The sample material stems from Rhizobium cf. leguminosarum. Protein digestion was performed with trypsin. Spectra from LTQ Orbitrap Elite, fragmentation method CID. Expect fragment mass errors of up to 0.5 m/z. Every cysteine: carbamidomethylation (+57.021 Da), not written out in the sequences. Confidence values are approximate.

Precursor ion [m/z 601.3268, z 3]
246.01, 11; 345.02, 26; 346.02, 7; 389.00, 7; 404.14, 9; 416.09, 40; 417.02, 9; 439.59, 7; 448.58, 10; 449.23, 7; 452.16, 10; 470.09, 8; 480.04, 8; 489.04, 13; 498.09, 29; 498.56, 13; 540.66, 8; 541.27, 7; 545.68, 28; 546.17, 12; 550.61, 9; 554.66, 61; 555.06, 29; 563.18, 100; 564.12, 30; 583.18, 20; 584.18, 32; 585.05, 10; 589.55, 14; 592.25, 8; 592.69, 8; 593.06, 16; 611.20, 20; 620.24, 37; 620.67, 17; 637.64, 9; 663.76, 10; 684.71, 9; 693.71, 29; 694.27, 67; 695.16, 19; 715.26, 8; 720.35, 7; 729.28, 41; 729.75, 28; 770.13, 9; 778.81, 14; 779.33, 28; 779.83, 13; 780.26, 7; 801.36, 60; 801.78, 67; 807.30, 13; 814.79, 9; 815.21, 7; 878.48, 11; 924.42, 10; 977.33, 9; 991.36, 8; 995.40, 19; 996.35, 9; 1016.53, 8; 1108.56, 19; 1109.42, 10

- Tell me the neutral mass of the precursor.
  By the relation M = (m/z − 1.00728) × 3, M is 1800.959 Da.

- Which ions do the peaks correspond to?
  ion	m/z
y2 +AR	246.01
y3 +V	345.02
y4 +A	416.09
y5 +F	563.18
y6 +M	694.27
y7 +L	807.30
y7^2	404.14
y8 +A	878.48
y8^2	439.59
y9 +I	991.36
y15^2	801.78
b9	924.42
b10 +A	995.40
b10^2	498.09
b11 +L	1108.56
b11^2	554.66
b12^2 +M	620.24
b13^2 +F	693.71
b14^2 +A	729.28
b15^2 +V	779.33
b16^2 +A	814.79
b11-H2O^2	545.68
b12-H2O^2	611.20
b13-H2O^2	684.71
b14-H2O^2	720.35
y4 iso1	417.02
y5 iso1	564.12
y6 iso1	695.16
b10 iso1	996.35
b11 iso1	1109.42

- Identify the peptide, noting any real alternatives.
  SITTAEHAIALMFAVAR (prob. 0.99)

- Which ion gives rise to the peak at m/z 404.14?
  That's y7^2 at m/z 404.14, in other words the last 7 residues (LMFAVAR), charge 2+.

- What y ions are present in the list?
  y2, y3, y4, y5, y6, y7, y8, y9 and y15.